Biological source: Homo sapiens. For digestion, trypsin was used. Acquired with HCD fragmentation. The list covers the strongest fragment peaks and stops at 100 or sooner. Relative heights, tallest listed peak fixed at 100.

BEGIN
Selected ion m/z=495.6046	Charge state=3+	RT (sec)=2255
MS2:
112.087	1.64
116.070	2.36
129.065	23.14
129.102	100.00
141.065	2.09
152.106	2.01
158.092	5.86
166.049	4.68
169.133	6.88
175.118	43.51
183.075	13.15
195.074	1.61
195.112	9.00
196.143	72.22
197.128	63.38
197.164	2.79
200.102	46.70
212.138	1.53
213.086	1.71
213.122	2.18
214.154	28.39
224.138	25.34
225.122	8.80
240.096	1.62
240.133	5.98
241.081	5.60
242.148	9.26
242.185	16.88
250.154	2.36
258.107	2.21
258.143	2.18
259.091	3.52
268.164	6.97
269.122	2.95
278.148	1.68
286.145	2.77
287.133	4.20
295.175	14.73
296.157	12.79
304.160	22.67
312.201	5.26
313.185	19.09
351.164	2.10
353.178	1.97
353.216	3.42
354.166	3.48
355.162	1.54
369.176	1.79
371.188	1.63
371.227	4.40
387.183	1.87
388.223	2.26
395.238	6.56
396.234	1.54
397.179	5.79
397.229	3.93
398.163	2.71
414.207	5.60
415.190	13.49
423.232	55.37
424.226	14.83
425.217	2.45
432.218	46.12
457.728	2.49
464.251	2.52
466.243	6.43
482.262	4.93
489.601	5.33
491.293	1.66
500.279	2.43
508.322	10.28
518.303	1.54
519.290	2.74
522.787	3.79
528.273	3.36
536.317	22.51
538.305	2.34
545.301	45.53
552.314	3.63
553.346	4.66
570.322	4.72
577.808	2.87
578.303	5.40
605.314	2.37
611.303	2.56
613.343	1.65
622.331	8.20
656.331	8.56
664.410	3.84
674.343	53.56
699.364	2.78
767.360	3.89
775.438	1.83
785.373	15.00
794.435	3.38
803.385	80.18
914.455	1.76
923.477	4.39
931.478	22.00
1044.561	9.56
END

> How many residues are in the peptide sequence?
The peptide has 12 residues.

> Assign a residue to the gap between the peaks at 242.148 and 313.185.
Subtraction gives 71.037, which matches the residue mass of alanine (A) (71.037).

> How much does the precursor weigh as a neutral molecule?
Computed: 1483.792 Da. Method: (m/z − 1.00728) × 3.

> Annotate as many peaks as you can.
803.385 y6, 423.232 b4-H2O, 674.343 y5, 200.102 int(AQ), 432.218 y3, 545.301 y4, 175.118 y1, 214.154 a2, 224.138 b2-H2O, 304.160 y2, 536.317 b5-H2O, 931.478 y7, 313.185 b3, 242.185 int(LK), 785.373 y6-H2O, 295.175 b3-H2O, 415.190 y3-NH3, 296.157 b3-NH3, 1044.561 y8, 242.148 b2, 225.122 b2-NH3, 656.331 y5-H2O, 622.331 y10(2+), 466.243 y7(2+), 240.133 int(KE-H2O), 158.092 y1-NH3, 241.081 int(EE-H2O), 414.207 y3-H2O, 578.303 y9-NH3(2+), 489.601 prec-H2O(3+), 371.227 int(LKE), 923.477 b8-NH3, 287.133 y2-NH3, 397.229 b7-H2O(2+), 664.410 b6-H2O, 522.787 y8(2+), 259.091 int(EE), 353.216 int(LKE-H2O), 794.435 b7-NH3, 528.273 y4-NH3, 577.808 y9-H2O(2+), 457.728 y7-NH3(2+), 258.107 int(QE), 258.143 int(KE), 353.178 int(ELQ-H2O), 387.183 int(KEE), 369.176 int(KEE-H2O), 914.455 y7-NH3, 112.087 immonium R-NH3, 371.188 int(ELQ), 240.096 int(QE-H2O)

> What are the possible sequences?
QIAQLKEELQER
Probability correct: 0.99
Not ruled out: -